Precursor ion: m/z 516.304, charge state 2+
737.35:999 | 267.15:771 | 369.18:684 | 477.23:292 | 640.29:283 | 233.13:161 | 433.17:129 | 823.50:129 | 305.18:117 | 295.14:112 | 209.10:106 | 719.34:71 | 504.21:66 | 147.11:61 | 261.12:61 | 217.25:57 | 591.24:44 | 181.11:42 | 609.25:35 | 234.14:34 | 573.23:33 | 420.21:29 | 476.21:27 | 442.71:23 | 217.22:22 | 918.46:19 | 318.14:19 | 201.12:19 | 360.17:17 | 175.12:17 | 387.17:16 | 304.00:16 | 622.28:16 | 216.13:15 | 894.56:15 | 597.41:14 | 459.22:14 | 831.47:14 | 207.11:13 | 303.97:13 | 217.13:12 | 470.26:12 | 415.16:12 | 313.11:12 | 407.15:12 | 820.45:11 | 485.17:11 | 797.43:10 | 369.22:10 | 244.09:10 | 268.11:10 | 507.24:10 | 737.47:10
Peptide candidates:
1. HAPELPVIR [0.90]
Explained intensity: 6% | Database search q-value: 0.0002 | Taxon: Bos taurus | Neutral mass: 1030.593 Da
Fragment assignments: {"175.12": "y1", "181.11": "a2", "209.10": "b2", "597.41": "y5", "823.50": "y7"}
Another precursor seems to contribute: FFPYGDASK/2 at m/z 516.25, with y1 147.11, y2 234.14, b2 295.14, y3 305.18, y4 420.21, y5 477.23, y6 640.29, y7 737.35

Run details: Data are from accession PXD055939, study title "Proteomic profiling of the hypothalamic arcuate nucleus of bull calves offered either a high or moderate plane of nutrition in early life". Taxon: Bos taurus. Recorded for this sample: material: hypothalamic arcuate nucleus. Cleavage enzyme: trypsin. Run on Q Exactive HF, fragmented with HCD.